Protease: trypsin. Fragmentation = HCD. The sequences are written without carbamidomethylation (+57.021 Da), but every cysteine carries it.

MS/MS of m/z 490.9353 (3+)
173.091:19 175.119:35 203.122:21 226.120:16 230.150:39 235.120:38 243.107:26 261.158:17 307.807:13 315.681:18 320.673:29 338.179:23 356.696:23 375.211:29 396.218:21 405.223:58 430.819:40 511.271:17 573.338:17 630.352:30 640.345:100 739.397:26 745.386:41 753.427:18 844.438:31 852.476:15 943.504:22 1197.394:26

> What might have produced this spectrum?
TANQLVVDGPSKGGK, probability 99%

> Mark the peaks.
b2	173.09
y3	261.16
y7 2+	315.68
y6	573.34
y7	630.35
y8	745.39
y9	844.44
y10	943.50

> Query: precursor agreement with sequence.
The computed m/z is 490.9352; the error is therefore +0.2 ppm.